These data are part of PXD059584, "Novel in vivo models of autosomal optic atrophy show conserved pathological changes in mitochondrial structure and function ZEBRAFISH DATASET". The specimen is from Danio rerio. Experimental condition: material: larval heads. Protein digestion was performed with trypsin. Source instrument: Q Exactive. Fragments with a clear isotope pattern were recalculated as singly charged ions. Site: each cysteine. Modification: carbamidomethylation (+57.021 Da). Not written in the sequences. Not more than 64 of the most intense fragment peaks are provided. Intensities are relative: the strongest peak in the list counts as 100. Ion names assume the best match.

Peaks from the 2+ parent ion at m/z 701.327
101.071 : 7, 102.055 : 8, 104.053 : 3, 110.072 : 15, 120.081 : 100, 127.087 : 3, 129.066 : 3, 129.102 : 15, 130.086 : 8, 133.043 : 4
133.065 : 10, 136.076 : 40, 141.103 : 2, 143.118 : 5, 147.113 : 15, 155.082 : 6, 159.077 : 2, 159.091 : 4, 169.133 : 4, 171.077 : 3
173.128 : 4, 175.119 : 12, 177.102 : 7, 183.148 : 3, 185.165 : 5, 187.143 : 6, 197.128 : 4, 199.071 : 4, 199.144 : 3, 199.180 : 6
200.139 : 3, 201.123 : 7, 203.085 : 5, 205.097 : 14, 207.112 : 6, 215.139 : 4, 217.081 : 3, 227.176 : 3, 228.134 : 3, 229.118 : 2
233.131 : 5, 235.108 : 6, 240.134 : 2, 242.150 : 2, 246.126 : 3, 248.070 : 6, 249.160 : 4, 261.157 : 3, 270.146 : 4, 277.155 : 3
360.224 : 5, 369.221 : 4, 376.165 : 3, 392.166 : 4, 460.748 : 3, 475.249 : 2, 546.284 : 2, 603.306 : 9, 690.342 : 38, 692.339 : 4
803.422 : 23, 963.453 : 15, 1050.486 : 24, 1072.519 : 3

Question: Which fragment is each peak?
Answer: 120.081 (imm(F)), 690.342 (y7), 1050.486 (y10), 803.422 (y8), 129.102 (y1-H2O), 147.113 (y1), 963.453 (y9), 205.097 (b2), 603.306 (y6), 130.086 (y1-NH3), 101.071 (int. GA-CO), 177.102 (a2), 201.123 (int. LS), 235.108 (int. FS), 207.112 (int. FS-CO), 248.070 (int. SC), 360.224 (y3), 133.043 (imm(C(cam))), 173.128 (int. LS-CO), 129.066 (int. GA), 475.249 (y4), 546.284 (y5)

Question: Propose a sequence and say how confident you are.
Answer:
1. FGFSCLSGADNVK - 99%